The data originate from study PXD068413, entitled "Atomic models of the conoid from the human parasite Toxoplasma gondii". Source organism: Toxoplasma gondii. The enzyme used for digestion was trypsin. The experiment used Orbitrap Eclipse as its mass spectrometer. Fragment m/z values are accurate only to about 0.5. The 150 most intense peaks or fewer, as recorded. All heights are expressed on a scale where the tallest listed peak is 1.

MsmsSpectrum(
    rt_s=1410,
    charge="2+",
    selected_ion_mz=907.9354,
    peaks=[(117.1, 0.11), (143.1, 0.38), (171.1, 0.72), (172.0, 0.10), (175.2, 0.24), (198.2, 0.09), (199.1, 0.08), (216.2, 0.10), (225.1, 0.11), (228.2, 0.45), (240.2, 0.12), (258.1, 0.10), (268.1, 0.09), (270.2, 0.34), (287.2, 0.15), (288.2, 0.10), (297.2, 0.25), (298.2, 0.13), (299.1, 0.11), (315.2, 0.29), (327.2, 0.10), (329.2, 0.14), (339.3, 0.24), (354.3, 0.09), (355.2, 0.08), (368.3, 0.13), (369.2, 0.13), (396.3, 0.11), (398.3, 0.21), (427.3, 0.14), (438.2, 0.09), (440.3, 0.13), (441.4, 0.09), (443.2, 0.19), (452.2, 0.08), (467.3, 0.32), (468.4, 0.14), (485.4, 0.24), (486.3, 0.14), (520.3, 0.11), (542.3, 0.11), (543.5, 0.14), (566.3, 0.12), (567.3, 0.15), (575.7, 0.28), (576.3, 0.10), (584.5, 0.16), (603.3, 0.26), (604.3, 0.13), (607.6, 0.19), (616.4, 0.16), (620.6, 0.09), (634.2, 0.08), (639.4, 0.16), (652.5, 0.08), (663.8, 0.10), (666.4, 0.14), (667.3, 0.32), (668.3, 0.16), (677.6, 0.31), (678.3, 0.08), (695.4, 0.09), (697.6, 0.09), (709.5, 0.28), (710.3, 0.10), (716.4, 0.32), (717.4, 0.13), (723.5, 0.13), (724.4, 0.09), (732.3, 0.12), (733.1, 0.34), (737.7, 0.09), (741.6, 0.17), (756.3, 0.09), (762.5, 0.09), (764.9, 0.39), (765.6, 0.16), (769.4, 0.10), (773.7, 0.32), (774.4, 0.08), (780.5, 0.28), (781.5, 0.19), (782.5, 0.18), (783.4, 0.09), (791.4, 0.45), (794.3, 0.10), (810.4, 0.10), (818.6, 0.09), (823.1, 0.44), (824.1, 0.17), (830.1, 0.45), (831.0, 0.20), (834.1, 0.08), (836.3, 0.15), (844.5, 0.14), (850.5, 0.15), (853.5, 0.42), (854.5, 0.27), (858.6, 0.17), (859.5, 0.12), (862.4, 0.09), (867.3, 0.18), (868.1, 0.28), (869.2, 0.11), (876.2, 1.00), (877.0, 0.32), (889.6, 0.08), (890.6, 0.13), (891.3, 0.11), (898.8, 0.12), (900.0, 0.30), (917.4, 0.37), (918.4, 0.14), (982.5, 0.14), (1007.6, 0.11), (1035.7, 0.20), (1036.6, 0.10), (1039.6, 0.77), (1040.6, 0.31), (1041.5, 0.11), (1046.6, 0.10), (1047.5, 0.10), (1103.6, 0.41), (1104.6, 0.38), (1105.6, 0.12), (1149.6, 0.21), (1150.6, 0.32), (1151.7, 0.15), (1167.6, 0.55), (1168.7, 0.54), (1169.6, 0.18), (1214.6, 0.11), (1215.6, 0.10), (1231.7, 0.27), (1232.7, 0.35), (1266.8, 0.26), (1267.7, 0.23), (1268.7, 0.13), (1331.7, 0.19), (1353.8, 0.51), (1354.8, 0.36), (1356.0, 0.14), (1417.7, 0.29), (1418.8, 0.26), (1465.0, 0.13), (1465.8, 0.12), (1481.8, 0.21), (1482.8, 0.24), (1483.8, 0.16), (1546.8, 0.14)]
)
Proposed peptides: {"AVVQSVQGEHLC[Carbamidomethyl]NAM[Oxidation]R": "99%"}
PTMs: carbamidomethylation on C12 and oxidation on M15
Theoretical neutral mass: 1813.8563 Da
Precursor error: -0.0 ppm
Intensity explained: 24%
Bonds covered: 11 of 15
Neutral mass: 1813.856 Da
Marked peaks: a2 at 143.1, b2 at 171.1, y1 at 175.2, b3 at 270.2, b4 at 398.3, b5-H2O at 467.3, b5 at 485.4, b6-NH3 at 567.3, b6 at 584.5, y10 2+ at 616.4, y5 at 667.3, y5 isotope at 668.3, b7-NH3 at 695.4, y12 2+ at 709.5, b8 at 769.4, y13 2+ at 773.7, y6 at 780.5, y14 2+ at 823.1, y7 at 917.4, y7 isotope at 918.4, b10 at 1035.7, b10 isotope at 1036.6, y8 at 1046.6, y9 at 1103.6, y10-NH3 at 1214.6, y10-NH3 isotope at 1215.6, y10 at 1231.7, y12 at 1417.7, y12 isotope at 1418.8